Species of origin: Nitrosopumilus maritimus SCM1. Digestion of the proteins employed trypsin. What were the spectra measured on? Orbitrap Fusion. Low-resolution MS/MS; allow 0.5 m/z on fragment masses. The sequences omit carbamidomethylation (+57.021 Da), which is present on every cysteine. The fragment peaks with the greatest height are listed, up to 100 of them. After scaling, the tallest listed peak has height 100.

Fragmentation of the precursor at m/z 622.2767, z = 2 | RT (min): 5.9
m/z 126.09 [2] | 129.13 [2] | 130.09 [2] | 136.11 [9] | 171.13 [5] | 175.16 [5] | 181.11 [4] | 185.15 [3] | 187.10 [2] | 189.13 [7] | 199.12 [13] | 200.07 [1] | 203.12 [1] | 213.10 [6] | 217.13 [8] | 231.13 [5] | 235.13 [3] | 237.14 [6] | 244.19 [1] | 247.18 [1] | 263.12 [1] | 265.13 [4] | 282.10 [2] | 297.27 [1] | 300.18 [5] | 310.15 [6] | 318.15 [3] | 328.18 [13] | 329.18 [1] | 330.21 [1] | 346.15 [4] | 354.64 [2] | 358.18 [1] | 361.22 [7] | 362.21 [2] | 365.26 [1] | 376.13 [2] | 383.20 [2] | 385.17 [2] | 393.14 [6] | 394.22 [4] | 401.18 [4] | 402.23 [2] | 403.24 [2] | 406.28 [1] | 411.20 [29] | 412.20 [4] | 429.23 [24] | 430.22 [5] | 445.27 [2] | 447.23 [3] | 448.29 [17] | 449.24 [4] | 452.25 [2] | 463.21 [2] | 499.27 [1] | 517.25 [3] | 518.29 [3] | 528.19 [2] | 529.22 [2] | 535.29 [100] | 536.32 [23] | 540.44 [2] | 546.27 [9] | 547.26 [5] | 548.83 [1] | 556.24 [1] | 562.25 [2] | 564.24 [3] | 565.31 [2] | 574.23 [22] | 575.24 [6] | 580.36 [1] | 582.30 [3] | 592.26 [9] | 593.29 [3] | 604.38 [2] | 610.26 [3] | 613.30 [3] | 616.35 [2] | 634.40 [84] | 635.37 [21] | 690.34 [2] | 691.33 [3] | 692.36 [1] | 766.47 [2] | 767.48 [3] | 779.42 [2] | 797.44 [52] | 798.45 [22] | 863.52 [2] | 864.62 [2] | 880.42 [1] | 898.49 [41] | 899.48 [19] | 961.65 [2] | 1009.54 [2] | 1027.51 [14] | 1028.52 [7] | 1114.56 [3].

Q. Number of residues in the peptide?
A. The peptide is 11 residues long.

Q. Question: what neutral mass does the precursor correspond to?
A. 1242.539 Da = 2 × (m/z − 1.00728).

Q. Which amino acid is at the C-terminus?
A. R, that is, arginine.

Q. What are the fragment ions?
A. imm. Y (136.11), y1 (175.16), a2 (189.13), b2-H2O (199.12), b2 (217.13), a3 (318.15), b3-H2O (328.18), b3 (346.15), y3 (361.22), y3 isotope (362.21), b4-H2O (429.23), b4 (447.23), y4 (448.29), y4 isotope (449.24), y5-H2O (517.25), y5 (535.29), y5 isotope (536.32), a5 (582.30), b5-H2O (592.26), b5-H2O isotope (593.29), b5 (610.26), prec-H2O²⁺ (613.30), y6 (634.40), y6 isotope (635.37), b6-H2O (691.33), b6-H2O isotope (692.36), y7 (797.44), y7 isotope (798.45), y8 (898.49), y8 isotope (899.48), y9-H2O (1009.54), y9 (1027.51), y9 isotope (1028.52), y10 (1114.56)

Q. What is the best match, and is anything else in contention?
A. ESETYVSSGER [0.99]

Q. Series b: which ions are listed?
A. b2, b3, b4 and b5.

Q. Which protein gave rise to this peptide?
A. isopentenyl-diphosphate Delta-isomerase (Nmar_0313, A9A425), residues 72 to 82.

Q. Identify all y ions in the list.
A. y1, y3, y4, y5, y6, y7, y8, y9 and y10.

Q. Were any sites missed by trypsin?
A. No missed sites.